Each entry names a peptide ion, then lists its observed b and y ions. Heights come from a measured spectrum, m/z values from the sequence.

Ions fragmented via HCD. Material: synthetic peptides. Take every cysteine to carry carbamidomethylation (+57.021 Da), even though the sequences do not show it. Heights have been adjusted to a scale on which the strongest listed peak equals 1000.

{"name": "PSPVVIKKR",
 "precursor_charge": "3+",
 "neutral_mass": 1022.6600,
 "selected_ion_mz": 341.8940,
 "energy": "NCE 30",
 "ms2": [[175.119, 440, "y1"], [185.092, 440, "b2"], [216.158, 30, "y3^2+"], [272.700, 70, "y4^2+"], [282.145, 30, "b3"], [303.214, 290, "y2"], [322.234, 180, "y5^2+"], [371.769, 200, "y6^2+"], [381.213, 280, "b4"], [420.295, 720, "y7^2+"], [431.309, 690, "y3"], [463.811, 370, "y8^2+"], [480.282, 100, "b5"], [544.393, 770, "y4"], [643.461, 1000, "y5"], [742.530, 390, "y6"], [839.583, 10, "y7"]]}

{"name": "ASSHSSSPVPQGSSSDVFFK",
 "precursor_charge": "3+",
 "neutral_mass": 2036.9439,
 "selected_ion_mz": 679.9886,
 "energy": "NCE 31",
 "ms2": [[147.113, 90, "y1"], [294.181, 130, "y2"], [371.162, 170, "b8^2+"], [383.167, 70, "b4"], [420.696, 10, "b9^2+"], [441.250, 130, "y3"], [469.222, 10, "b10^2+"], [470.199, 100, "b5"], [540.318, 110, "y4"], [551.264, 30, "y10^2+"], [557.231, 80, "b6"], [561.762, 10, "b12^2+"], [599.791, 1000, "y11^2+"], [644.263, 410, "b7"], [655.345, 30, "y5"], [741.316, 80, "b8"], [742.377, 60, "y6"], [829.409, 90, "y7"], [840.385, 680, "b9"], [916.441, 60, "y8"], [973.463, 530, "y9"], [1101.521, 100, "y10"], [1198.574, 300, "y11"]]}

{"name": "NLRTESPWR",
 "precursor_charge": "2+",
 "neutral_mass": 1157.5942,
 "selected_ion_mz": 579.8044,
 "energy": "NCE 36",
 "ms2": [[175.119, 1000, "y1"], [228.134, 190, "b2"], [307.666, 10, "b5^2+"], [351.182, 60, "b6^2+"], [361.198, 50, "y2"], [384.235, 170, "b3"], [399.709, 70, "b7^2+"], [458.251, 270, "y3"], [466.241, 130, "y7^2+"], [485.283, 30, "b4"], [492.749, 10, "b8^2+"], [522.783, 100, "y8^2+"], [545.283, 750, "y4"], [614.326, 470, "b5"], [674.326, 290, "y5"], [701.358, 950, "b6"], [775.373, 900, "y6"], [798.410, 40, "b7"], [984.490, 290, "b8"]]}

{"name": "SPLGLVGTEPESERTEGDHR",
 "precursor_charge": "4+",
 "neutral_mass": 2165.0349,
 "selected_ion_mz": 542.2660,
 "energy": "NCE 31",
 "ms2": [[175.119, 100, "y1"], [185.092, 50, "b2"], [298.176, 30, "b3"], [312.178, 780, "y2"], [355.198, 70, "b4"], [435.712, 30, "y7^2+"], [438.201, 500, "y11^3+"], [468.282, 170, "b5"], [484.226, 30, "y4"], [500.234, 20, "y8^2+"], [543.750, 220, "y9^2+"], [567.350, 110, "b6"], [608.271, 160, "y10^2+"], [624.372, 70, "b7"], [656.797, 1000, "y11^2+"], [714.317, 10, "y6"], [721.319, 50, "y12^2+"], [725.419, 50, "b8"], [771.843, 20, "y13^2+"], [800.353, 60, "y14^2+"], [854.462, 40, "b9"]]}

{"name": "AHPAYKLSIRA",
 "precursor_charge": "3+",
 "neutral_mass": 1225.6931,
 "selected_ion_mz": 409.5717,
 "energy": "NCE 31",
 "ms2": [[209.103, 1000, "b2"], [246.156, 20, "y2"], [280.182, 10, "y5^2+"], [306.156, 10, "b3"], [344.229, 60, "y6^2+"], [359.240, 60, "y3"], [377.193, 70, "b4"], [425.761, 110, "y7^2+"], [446.272, 550, "y4"], [461.279, 150, "y8^2+"], [509.806, 850, "y9^2+"], [540.257, 40, "b5"], [559.356, 580, "y5"], [569.330, 30, "b10^2+"], [578.335, 10, "y10^2+"], [687.451, 250, "y6"], [850.515, 280, "y7"], [921.552, 150, "y8"]]}

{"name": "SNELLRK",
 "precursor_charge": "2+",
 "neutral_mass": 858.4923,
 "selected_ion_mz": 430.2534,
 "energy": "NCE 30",
 "ms2": [[147.113, 410, "y1"], [202.082, 730, "b2"], [265.195, 20, "y4^2+"], [303.214, 220, "y2"], [329.716, 60, "y5^2+"], [331.125, 290, "b3"], [386.737, 350, "y6^2+"], [416.298, 620, "y3"], [444.209, 30, "b4"], [529.382, 770, "y4"], [557.293, 20, "b5"], [658.425, 1000, "y5"], [713.394, 70, "b6"], [772.468, 80, "y6"]]}

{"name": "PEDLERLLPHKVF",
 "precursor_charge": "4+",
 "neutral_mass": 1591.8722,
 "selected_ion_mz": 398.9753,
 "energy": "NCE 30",
 "ms2": [[166.086, 840, "y1"], [227.103, 310, "b2"], [265.155, 130, "y2"], [265.658, 30, "y4^2+"], [314.184, 620, "y5^2+"], [337.215, 100, "y8^3+"], [342.130, 440, "b3"], [370.682, 840, "b6^2+"], [393.250, 540, "y3"], [400.884, 90, "b10^3+"], [417.924, 140, "y10^3+"], [427.224, 730, "b7^2+"], [443.582, 1000, "b11^3+"], [455.214, 60, "b4"], [456.266, 80, "y11^3+"], [476.605, 300, "b12^3+"], [483.766, 460, "b8^2+"], [499.280, 140, "y12^3+"], [530.309, 490, "y4"], [532.293, 210, "b9^2+"], [569.840, 110, "y9^2+"], [600.822, 110, "b10^2+"], [627.361, 910, "y5"], [664.870, 50, "b11^2+"], [683.896, 100, "y11^2+"], [740.445, 280, "y6"], [853.441, 190, "b7"], [966.525, 240, "b8"]]}

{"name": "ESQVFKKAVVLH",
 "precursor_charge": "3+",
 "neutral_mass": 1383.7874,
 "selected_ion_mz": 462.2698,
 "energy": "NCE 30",
 "ms2": [[156.077, 1000, "y1"], [217.082, 43, "b2"], [234.152, 33, "y4^2+"], [269.161, 293, "y2"], [269.671, 22, "y5^2+"], [333.719, 109, "y6^2+"], [345.140, 43, "b3"], [368.229, 239, "y3"], [397.766, 196, "y7^2+"], [424.237, 22, "b7^2+"], [444.209, 22, "b4"], [467.298, 217, "y4"], [471.300, 489, "y8^2+"], [520.834, 359, "y9^2+"], [538.335, 348, "y5"], [584.864, 87, "y10^2+"], [628.380, 141, "y11^2+"], [666.430, 207, "y6"], [794.525, 43, "y7"], [941.593, 33, "y8"]]}

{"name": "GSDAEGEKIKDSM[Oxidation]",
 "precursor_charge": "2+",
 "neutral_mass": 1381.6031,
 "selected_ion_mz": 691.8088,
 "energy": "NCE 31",
 "ms2": [[166.053, 400, "y1"], [253.085, 470, "y2"], [260.088, 580, "b3"], [331.125, 390, "b4"], [368.112, 260, "y3"], [460.167, 180, "b5"], [496.207, 560, "y4"], [526.750, 160, "y9^2+"], [562.269, 800, "y10^2+"], [609.291, 790, "y5"], [619.782, 570, "y11^2+"], [663.298, 180, "y12^2+"], [737.386, 390, "y6"], [774.326, 160, "b8"], [887.411, 470, "b9"], [923.450, 1000, "y8"], [1052.493, 300, "y9"], [1130.532, 290, "b11"], [1217.564, 240, "b12"]]}